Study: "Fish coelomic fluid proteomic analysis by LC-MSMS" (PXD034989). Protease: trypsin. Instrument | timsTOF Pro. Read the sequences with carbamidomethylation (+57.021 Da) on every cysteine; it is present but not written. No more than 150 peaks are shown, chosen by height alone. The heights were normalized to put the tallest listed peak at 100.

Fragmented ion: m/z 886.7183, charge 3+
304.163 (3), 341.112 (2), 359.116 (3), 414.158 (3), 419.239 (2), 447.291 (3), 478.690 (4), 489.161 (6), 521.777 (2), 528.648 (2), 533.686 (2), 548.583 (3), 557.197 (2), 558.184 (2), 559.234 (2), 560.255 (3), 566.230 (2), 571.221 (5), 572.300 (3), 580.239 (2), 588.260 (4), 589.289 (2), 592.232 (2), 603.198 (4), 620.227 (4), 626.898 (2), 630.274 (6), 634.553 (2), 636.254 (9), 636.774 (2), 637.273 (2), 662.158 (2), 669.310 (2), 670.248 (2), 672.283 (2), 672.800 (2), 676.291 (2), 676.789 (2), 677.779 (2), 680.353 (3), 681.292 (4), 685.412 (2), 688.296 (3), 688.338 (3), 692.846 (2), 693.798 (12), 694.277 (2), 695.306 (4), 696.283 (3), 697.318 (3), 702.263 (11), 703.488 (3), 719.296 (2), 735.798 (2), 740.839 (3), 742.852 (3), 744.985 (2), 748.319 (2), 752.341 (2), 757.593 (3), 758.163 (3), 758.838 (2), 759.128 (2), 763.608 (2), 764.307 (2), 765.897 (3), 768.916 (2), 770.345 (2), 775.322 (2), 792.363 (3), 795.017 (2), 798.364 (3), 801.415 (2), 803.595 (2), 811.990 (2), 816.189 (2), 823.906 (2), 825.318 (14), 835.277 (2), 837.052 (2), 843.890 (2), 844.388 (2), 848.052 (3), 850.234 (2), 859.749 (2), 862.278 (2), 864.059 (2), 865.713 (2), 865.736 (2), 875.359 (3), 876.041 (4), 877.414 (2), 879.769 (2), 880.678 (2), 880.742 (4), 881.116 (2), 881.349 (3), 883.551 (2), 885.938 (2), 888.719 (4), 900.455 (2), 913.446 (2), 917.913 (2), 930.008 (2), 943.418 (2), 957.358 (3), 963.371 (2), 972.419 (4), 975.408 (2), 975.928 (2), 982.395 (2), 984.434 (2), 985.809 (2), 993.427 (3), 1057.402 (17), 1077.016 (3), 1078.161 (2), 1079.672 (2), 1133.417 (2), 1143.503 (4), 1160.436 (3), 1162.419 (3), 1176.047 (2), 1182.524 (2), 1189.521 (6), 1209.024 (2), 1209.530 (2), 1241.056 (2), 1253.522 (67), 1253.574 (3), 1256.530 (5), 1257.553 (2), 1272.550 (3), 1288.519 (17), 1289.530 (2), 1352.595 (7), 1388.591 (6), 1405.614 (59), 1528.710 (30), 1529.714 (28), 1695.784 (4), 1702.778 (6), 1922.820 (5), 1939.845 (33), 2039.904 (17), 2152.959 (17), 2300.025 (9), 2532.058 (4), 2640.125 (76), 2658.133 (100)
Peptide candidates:
1. QDDFNVDENTKVPVTMMNM(ox)EER (98%)
Chemical formula: C108H172N30O42S3 | Theoretical neutral mass: 2657.1408 Da | Precursor mass error: -2.9 ppm | Share of listed intensity explained: 50% | Bond coverage: 14 of 21 | Source protein: Thyroxine-binding globulin (LOC116062600, A0A8D0A8G9) | Protein positions: 242-263
Peak labels: 2658.13 = prec, 1253.52 = y(10), 1405.61 = b(12), 1939.85 = y(16), 2152.96 = y(18), 1057.40 = y(8), 1288.52 = b(11)-H2O, 825.32 = y(6), 702.26 = b(6)-NH3, 2300.03 = y(19), 1352.60 = y(11), 489.16 = b(4)-NH3, 1388.59 = b(12)-NH3, 1702.78 = b(15), 1189.52 = y(10)-CH4SO, 1922.82 = y(16)-NH3, 1256.53 = y(21)-H2O²⁺, 620.23 = b(5), 603.20 = b(5)-NH3, 1695.78 = y(14), 478.69 = y(7)²⁺, 359.12 = b(3), 304.16 = y(2), 560.26 = PVTMM internal, 740.84 = y(12)²⁺, 1160.44 = b(10)-H2O, 792.36 = b(14)-H2O²⁺, 592.23 = a(5), 580.24 = y(4), 963.37 = b(8), 694.28 = y(5), 719.30 = b(6), 341.11 = b(3)-H2O, 1289.53 = b(11)-H2O+i